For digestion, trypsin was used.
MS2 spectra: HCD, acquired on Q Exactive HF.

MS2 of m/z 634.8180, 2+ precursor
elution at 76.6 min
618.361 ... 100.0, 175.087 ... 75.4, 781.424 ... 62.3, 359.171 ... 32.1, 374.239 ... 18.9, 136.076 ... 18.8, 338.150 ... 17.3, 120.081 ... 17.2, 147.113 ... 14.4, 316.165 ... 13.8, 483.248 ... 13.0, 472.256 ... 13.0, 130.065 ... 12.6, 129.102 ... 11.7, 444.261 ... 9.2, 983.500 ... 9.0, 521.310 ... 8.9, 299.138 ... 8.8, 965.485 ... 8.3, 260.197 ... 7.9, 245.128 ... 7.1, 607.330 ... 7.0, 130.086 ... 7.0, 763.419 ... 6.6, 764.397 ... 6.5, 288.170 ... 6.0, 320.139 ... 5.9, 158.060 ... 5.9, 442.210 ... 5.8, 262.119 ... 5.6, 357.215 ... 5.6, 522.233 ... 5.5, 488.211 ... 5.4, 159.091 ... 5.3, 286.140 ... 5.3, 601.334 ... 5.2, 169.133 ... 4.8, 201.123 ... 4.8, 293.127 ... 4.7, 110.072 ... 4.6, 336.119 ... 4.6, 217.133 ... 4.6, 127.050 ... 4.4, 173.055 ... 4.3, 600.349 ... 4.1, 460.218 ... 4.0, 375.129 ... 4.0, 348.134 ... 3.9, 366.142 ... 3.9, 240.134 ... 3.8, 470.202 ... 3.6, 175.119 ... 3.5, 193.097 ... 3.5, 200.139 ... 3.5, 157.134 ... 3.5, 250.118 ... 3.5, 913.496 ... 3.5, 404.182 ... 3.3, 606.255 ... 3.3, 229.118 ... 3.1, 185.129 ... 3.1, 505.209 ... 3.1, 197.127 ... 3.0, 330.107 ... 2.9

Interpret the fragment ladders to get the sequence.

The neutral mass of the precursor (m/z 634.8180, 2+) is 1267.621 Da.

y ladder, read from the C-terminal end, beginning with water plus a proton (19.018):
y1 147.113: +128.095 = K
y2 260.197: +113.084 = L/I
y3 374.239: +114.042 = N
y4 521.310: +147.071 = F
y5 618.361: +97.051 = P
y6 781.424: +163.063 = Y
y? 983.500: +202.076 = a gap that may be A + M, or D + S, or T + T (this step gives no order)
Step from the final y ion to the whole peptide (MH+): 285.13 = a gap that may be E + R, or V + W (this step gives no order)

The b-ion series, read from the N-terminus, with a start of 1.007 (one proton):
b2 173.055: +172.048 = a gap that may be D + G (this step gives no order)
b3 286.140: +113.085 = L/I
b? 488.211: +202.071 = a gap that may be A + M, or D + S (this step gives no order)

Combined: <gap 172.048>L<gap 202.071>YPFNLK. These steps give only the mass of each gap. L stands for leucine or isoleucine, which have the same mass.

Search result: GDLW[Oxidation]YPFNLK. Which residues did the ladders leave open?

GD weighs 172.048, for the gap of 172.048.
W[Oxidation] weighs 202.074, for the gap of 202.071.
The peptide's calculated mass is 1267.624 Da.

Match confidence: probable
Peak identities:
120.081,immonium F
129.102,y1-H2O
130.086,y1-NH3
136.076,immonium Y
147.113,y1
159.091,immonium W
173.055,b2
201.123,DL-CO internal
217.133,PF-CO internal
229.118,DL internal
245.128,PF internal
260.197,y2
262.119,FN internal
286.140,b3
288.170,LW[Oxidation]-CO internal
316.165,LW[Oxidation] internal
357.215,y3-NH3
359.171,PFN internal
374.239,y3
460.218,a4
470.202,b4-H2O
472.256,PFNL internal
488.211,b4
521.310,y4
522.233,YPFN internal
601.334,y5-NH3
618.361,y5
764.397,y6-NH3
781.424,y6
983.500,y7